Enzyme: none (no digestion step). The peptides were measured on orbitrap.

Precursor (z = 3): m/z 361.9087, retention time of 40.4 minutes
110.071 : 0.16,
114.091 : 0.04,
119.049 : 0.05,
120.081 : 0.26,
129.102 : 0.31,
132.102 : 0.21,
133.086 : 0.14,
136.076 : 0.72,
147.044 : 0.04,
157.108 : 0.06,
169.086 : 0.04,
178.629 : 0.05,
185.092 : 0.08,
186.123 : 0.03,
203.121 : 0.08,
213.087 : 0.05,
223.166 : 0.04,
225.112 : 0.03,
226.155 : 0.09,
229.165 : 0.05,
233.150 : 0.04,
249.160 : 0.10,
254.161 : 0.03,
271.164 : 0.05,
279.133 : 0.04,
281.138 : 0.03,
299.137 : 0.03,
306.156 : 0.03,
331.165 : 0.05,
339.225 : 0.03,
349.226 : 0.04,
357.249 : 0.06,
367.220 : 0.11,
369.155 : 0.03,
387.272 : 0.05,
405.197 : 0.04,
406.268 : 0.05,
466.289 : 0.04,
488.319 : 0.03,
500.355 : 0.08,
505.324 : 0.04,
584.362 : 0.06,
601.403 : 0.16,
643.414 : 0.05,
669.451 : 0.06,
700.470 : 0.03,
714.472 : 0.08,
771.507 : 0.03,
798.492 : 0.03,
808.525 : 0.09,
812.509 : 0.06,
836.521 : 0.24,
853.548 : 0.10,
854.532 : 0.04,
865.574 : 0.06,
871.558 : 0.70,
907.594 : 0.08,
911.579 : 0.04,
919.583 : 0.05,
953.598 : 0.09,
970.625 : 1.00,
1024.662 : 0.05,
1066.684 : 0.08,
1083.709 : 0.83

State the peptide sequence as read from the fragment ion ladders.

A precursor at m/z 361.9087 with charge 3+ means a neutral mass of 1082.704 Da.

The y-ion series, read from the C-terminus, with a start of 19.018 (water plus a proton):
y1 132.102: +113.084 = L/I
y3 387.272: +255.170 = tentatively R + V, order unknown
y4 500.355: +113.083 = L/I
y5 601.403: +101.048 = T
y6 700.470: +99.067 = V
y7 771.507: +71.037 = A
Gap from the last y ion to MH+: 312.20 = maybe R + R

Starting from a proton (1.007), the b series reads from the N-terminus:
b? 584.362: +583.355 = unidentified residues
b? 853.548: +269.186 = tentatively L/I + R, order unknown
From the last b ion up to MH+ less water: 212.15 = tentatively L/I + V, order unknown

Given the precursor mass, the b ion at 853.548 and the y ion at 387.272 break bonds that are 156.10 apart: R
Given the precursor mass, the b ion at 853.548 and the y ion at 132.102 break bonds that are 99.07 apart: V

Together the steps give [312.20]AVTLRVL, with each open stretch written as its mass. Any L could be I.

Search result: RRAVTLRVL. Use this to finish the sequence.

- RR: calculated 312.202, observed 312.20
Total: 1082.704 Da calculated, 1082.704 Da from the precursor.

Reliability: very high, 99%
Fragment assignments:
132.102: y1
387.272: y3
500.355: y4
601.403: y5
700.470: y6
771.507: y7
157.108: b2++
584.362: b5
349.226: b6++
853.548: b7
114.091: y1-H2O
367.220: b3-NH3
466.289: b4-NH3
836.521: b7-NH3
1083.709: precursor